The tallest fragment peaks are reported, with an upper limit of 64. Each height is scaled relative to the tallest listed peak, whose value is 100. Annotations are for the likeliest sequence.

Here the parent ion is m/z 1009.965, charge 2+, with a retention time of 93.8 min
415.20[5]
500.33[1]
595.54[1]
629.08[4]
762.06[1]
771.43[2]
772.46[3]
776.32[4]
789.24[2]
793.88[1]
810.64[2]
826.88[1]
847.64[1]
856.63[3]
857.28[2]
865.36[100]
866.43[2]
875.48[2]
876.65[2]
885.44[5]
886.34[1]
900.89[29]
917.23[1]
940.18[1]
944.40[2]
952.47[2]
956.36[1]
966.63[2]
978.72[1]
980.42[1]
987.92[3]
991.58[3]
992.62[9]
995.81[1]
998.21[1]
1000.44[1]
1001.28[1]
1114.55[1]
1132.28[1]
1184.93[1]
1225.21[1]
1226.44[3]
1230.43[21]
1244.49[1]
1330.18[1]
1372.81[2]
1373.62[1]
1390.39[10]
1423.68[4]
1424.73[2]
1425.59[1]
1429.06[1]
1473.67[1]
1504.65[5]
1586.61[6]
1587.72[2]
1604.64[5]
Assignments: y3 415.20, y6 776.32, y7 875.48, y10 1230.43, y12 1504.65, y14^2 865.36, y15^2 900.89, b14 1604.64, y7-18 857.28, b11-17 1226.44, b14-18 1586.61, b12 or y11 1390.39, b14-18 M+1 1587.72
What it could be:
  MSAPQNC[Carbamidomethyl]PEEVFTIMMK[Label:13C(6)] (99%)
Modified residues: carbamidomethylation on C7 and a heavy SILAC label on K17
Molecular formula: C79[13C]6H137N21O27S4
Calculated mass: 2017.9077 Da
Backbone bonds with an ion: 7 of 16
Species: Mus musculus
Precursor neutral mass: 2017.915 Da
Residues whose order the peaks leave open: M1-S2, P4-Q5, N6-C7, P8-E10, F12-I14, M15-K17

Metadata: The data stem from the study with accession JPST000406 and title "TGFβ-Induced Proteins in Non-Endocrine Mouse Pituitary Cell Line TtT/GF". Organism of origin: Mus musculus. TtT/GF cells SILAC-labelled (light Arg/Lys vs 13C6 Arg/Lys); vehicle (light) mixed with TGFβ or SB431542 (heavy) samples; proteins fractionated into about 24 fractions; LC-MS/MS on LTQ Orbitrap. Experimental condition: strain: TtT/GF; material: cultured cells; silac mix: vehicle (light) and SB431542 TGFβ receptor I inhibitor (heavy); fraction: fraction 5. The proteins had been digested by trypsin. MS used: LTQ Orbitrap. Low-resolution MS/MS; allow 0.5 m/z on fragment masses.